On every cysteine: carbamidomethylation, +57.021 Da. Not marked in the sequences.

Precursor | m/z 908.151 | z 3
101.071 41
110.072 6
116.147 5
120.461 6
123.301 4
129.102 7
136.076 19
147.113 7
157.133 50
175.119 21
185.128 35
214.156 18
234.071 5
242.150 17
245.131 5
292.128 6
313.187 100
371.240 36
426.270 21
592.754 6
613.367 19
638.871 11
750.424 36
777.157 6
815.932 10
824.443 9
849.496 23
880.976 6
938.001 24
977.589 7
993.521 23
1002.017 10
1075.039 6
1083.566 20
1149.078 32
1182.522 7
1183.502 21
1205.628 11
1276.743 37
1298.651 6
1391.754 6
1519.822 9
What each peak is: 175.119 (y1) | 371.240 (y3) | 613.367 (y5) | 750.424 (y6) | 849.496 (y7) | 977.589 (y8) | 1276.743 (y11) | 638.871 (y11(2+)) | 1391.754 (y12) | 1519.822 (y13) | 824.443 (y14(2+)) | 880.976 (y15(2+)) | 938.001 (y16(2+)) | 1083.566 (y18(2+)) | 1149.078 (y19(2+)) | 1205.628 (y20(2+)) | 185.128 (b2) | 313.187 (b3) | 426.270 (b4) | 815.932 (y14-NH3(2+)) | 993.521 (y17-NH3(2+)) | 1075.039 (y18-NH3(2+)) | 157.133 (a2) | 214.156 (internal IQ-CO) | 242.150 (internal IQ) | 245.131 (internal IM) | 292.128 (internal YQ) | 101.071 (immonium Q) | 110.072 (immonium H) | 136.076 (immonium Y)
Proposed peptide: AIQIMYQNLQQDGLEKVHLEPVR 99%
Mods: none
Formula: C120H196N34O36S
Matched intensity: 88%
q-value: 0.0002
Protein match: Carboxypeptidase Q (CPQ, Q9Y646)
Residues: 87-109
Species: Homo sapiens
Observed mass: 2721.431 Da
Stretches of unproven order: A1-I2, Y6-Q7, G13-E15, L19-E20, P21-V22

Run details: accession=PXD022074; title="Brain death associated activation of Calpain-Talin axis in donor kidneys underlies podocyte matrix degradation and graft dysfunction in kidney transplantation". The analysed material came from Homo sapiens. Sample details: run type: fraction series; material: kidney cortex biopsy, pooled; fraction: gel slice 13. The digestion used trypsin. The instrument in this experiment was Q Exactive HF.